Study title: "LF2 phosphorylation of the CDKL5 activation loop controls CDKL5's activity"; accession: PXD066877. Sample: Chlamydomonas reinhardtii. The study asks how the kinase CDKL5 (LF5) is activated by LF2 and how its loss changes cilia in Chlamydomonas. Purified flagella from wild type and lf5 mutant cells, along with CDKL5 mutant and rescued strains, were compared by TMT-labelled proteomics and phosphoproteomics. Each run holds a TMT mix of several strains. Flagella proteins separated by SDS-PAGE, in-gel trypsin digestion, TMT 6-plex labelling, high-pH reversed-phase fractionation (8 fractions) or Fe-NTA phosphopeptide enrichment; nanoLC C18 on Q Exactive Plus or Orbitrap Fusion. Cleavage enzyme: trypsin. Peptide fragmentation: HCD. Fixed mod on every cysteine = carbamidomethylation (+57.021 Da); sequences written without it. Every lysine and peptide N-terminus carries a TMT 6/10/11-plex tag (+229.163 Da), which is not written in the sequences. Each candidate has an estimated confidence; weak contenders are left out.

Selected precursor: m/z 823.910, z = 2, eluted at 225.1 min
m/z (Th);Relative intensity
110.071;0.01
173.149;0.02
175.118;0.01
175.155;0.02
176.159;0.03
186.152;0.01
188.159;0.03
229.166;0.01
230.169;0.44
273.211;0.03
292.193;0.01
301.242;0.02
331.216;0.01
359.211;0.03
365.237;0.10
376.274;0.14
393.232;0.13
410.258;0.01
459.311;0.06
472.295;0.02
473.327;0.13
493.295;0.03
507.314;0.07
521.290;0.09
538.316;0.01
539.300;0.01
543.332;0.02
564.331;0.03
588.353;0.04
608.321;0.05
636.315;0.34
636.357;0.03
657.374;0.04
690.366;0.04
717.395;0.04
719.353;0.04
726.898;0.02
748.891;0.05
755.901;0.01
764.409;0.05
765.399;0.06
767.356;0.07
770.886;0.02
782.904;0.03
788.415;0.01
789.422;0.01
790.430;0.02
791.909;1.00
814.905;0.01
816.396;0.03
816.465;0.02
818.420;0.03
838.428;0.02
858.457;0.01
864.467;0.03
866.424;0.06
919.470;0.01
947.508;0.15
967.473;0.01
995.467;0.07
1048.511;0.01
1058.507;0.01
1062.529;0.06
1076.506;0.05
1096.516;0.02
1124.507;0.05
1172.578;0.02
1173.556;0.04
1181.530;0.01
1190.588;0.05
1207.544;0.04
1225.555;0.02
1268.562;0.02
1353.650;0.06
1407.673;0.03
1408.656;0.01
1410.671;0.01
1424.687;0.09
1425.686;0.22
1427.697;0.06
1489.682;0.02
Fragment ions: 230.169 [intact tag], 365.237 [a1], 376.274 [y1], 393.232 [b1], 493.295 [a2], 507.314 [y2], 521.290 [b2], 608.321 [a3], 636.315 [b3], 636.357 [y3], 719.353 [b4-64], 765.399 [y4], 791.909 [precursor-64^2], 814.905 [precursor-18^2], 818.420 [b5-64], 864.467 [y5], 947.508 [y6-64], 1062.529 [y7-64], 1076.506 [b7-64], 1190.588 [y8-64], 1207.544 [b8-64]
Peptide call: YQDM[Oxidation]VEEMK
Match probability: 70%
Other contenders: YQDMVEEM[Oxidation]K [30%]
Protein: 14-3-3-like protein (erb14, Q7X7A7) | Position in protein: 23-31 | Observed mass: 1645.805 Da
Probably co-isolated: ELANMPGDDPK [z=2] - 472.295 [b2], 473.327 [y2], 543.332 [b3], 588.353 [y3], 657.374 [b4], 788.415 [b5]